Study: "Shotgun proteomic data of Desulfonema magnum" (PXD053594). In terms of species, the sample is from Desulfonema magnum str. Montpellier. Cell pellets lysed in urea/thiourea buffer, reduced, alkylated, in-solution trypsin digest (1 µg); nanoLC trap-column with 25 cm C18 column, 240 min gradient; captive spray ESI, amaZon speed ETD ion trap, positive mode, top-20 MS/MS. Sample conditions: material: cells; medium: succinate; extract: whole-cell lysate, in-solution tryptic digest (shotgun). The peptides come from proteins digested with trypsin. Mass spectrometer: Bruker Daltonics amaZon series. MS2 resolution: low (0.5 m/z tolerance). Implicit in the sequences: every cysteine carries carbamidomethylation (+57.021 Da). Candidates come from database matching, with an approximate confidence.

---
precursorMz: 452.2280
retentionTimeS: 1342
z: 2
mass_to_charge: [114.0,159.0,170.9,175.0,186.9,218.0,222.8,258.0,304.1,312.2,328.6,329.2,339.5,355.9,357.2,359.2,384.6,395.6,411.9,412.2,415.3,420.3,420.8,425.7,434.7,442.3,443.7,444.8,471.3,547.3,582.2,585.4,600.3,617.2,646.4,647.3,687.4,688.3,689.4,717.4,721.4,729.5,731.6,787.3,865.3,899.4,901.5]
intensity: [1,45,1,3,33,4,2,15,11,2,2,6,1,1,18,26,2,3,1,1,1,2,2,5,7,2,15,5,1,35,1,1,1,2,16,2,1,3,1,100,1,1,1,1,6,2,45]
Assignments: 175.0 is y1 +R, 304.1 is y2 +E, 547.3 is y4 +NE, 646.4 is y5 +V, 717.4 is y6 +A, 359.2 is y6^2+, 186.9 is b2 +SV, 258.0 is b3 +A, 357.2 is b4 +V, 159.0 is a2, 329.2 is a4, 647.3 is y5 M+1
Possible identities:
1. SVAVNEER, probability 99%
Modifications: none | Precursor mass error: -4.8 ppm | Share of listed intensity explained: 70% | Bond coverage: 5 of 7 | From protein: Sulfite reductase, dissimilatory-type, subunit beta (dsrB, A0A975GSN7) | Location: 251-258 | Species: Desulfonema magnum